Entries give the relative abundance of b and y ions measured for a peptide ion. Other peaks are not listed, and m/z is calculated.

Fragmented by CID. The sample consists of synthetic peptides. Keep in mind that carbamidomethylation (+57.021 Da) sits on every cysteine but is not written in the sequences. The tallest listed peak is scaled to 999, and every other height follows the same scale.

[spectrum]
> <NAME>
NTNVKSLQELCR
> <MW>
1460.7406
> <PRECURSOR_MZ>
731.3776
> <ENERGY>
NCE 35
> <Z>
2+
m/z (Th),Int.,ion
216.098,30,b2
322.672,10,b6^2
330.141,30,b3
335.150,230,y2
429.209,30,b4
443.243,90,b8^2
448.234,200,y3
453.229,40,y7^2
517.277,40,y8^2
557.304,170,b5
564.306,30,b10^2
566.811,20,y9^2
577.276,380,y4
623.832,709,y10^2
644.336,90,b6
674.356,579,y11^2
705.335,500,y5
757.420,70,b7
818.419,230,y6
885.479,160,b8
905.451,999,y7
1014.521,100,b9
1033.546,20,y8
1127.605,130,b10
1246.657,60,y10
1287.636,110,b11

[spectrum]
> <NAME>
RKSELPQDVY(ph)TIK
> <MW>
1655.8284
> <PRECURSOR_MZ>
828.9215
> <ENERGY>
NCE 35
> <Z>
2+
m/z (Th),Int.,ion
260.197,20,y2
285.203,120,b2
356.211,20,b6^2
361.245,100,y3
372.235,70,b3
409.688,50,y6^2
420.240,50,b7^2
473.718,60,y7^2
477.754,90,b8^2
501.278,420,b4
522.244,70,y8^2
527.288,130,b9^2
578.786,60,y9^2
604.274,360,y4
614.362,939,b5
643.307,120,y10^2
648.803,210,b10^2
686.823,50,y11^2
699.327,330,b11^2
703.343,759,y5
711.415,220,b6
750.871,100,y12^2
755.869,819,b12^2
818.370,260,y6
839.473,270,b7
946.428,30,y7
954.500,999,b8
1043.481,839,y8
1053.569,420,b9
1156.565,180,y9
1285.608,40,y10
1296.598,170,b10
1372.640,230,y11
1397.646,70,b11
1500.734,20,y12
1510.730,90,b12

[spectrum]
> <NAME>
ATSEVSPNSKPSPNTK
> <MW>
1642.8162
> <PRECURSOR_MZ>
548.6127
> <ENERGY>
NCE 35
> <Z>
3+
m/z (Th),Int.,ion
173.092,47,b2
389.167,47,b4
488.235,78,b5
535.285,125,y10^2
575.267,16,b6
578.801,390,y11^2
628.336,359,y12^2
643.341,62,y6
692.857,234,y13^2
736.373,999,y14^2

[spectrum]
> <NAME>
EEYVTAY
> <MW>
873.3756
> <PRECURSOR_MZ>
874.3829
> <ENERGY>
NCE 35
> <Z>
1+
m/z (Th),Int.,ion
354.166,20,y3
422.156,90,b3
453.234,30,y4
521.224,140,b4
616.298,50,y5
622.272,160,b5
693.309,999,b6

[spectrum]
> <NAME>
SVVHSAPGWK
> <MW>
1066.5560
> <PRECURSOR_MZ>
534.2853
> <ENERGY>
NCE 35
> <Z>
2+
m/z (Th),Int.,ion
187.108,90,b2
279.655,10,y5^2
286.176,40,b3
333.192,30,y2
390.214,20,y3
391.701,919,y7^2
423.235,250,b4
441.235,999,y8^2
461.233,20,b9^2
487.266,320,y4
490.769,50,y9^2
510.267,120,b5
558.303,190,y5
581.304,100,b6
645.336,859,y6
678.357,10,b7
735.378,60,b8
782.394,519,y7
881.463,200,y8
921.458,120,b9

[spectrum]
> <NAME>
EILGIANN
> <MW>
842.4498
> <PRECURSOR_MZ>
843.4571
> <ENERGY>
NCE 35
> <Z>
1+
m/z (Th),Int.,ion
247.104,20,y2
318.141,100,y3
356.218,70,b3
413.239,270,b4
431.225,90,y4
488.246,310,y5
526.324,649,b5
597.361,519,b6
601.330,999,y6
711.404,390,b7
714.414,20,y7

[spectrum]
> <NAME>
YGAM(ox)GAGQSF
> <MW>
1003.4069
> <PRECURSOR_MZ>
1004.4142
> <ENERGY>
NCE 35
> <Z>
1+
m/z (Th),Int.,ion
292.129,10,b3
381.177,20,y3
438.198,30,y4
439.165,170,b4
496.186,90,b5
509.235,40,y5
566.257,320,y6
567.223,539,b6
624.245,110,b7
713.292,420,y7
752.303,999,b8
784.329,280,y8
839.335,659,b9
841.351,50,y9

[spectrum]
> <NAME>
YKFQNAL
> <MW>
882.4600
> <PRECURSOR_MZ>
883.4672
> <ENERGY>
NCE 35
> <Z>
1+
m/z (Th),Int.,ion
292.166,40,b2
317.182,40,y3
439.234,70,b3
445.241,70,y4
567.293,160,b4
592.309,260,y5
681.336,230,b5
720.404,80,y6
752.373,999,b6

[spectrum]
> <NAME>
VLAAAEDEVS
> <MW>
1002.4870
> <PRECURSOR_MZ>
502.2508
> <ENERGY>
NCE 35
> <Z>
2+
m/z (Th),Int.,ion
205.118,32,y2
213.160,85,b2
284.197,106,b3
334.161,21,y3
355.234,74,b4
426.271,128,b5
449.188,510,y4
555.314,436,b6
578.230,117,y5
649.268,74,y6
670.341,21,b7
720.305,117,y7
791.342,74,y8
799.383,276,b8
898.452,999,b9

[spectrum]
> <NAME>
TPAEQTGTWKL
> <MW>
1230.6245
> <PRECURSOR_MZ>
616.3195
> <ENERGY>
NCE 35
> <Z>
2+
m/z (Th),Int.,ion
199.108,60,b2
260.197,170,y2
270.145,120,b3
302.676,10,y5^2
353.200,20,y6^2
399.187,120,b4
417.229,30,y7^2
446.276,140,y3
481.751,40,y8^2
517.269,629,y9^2
527.246,240,b5
547.324,90,y4
550.772,190,b10^2
565.796,999,y10^2
604.345,300,y5
628.294,50,b6
685.315,50,b7
705.393,290,y6
786.363,110,b8
833.452,230,y7
962.494,240,y8
972.442,370,b9
1033.531,320,y9
1100.537,80,b10
1130.584,20,y10

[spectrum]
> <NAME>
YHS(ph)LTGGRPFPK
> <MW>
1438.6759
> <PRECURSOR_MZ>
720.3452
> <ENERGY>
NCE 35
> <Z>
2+
m/z (Th),Int.,ion
244.166,200,y2
301.130,999,b2
351.208,60,y6^2
370.144,380,b6^2
379.719,80,y7^2
391.234,90,y3
430.243,50,y8^2
468.128,110,b3
476.705,50,b8^2
488.287,350,y4
525.232,20,b9^2
570.284,220,y10^2
581.212,130,b4
598.766,100,b10^2
638.814,60,y11^2
644.388,170,y5
647.292,340,b11^2
682.260,20,b5
701.409,140,y6
739.281,40,b6
758.431,290,y7
796.303,30,b7
859.478,160,y8
952.404,240,b8
972.562,340,y9
1049.456,50,b9
1139.561,400,y10
1196.525,210,b10
1276.620,20,y11
1293.578,40,b11

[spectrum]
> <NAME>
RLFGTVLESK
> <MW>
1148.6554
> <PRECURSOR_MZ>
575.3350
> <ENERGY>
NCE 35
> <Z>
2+
m/z (Th),Int.,ion
234.145,350,y2
363.187,50,y3
394.245,20,b7^2
417.261,20,b3
458.766,20,b8^2
474.282,10,b4
476.271,80,y4
502.282,10,b9^2
674.398,260,b6
676.388,10,y6
733.409,20,y7
787.482,340,b7
880.477,30,y8
916.525,999,b8
993.562,40,y9
1003.557,200,b9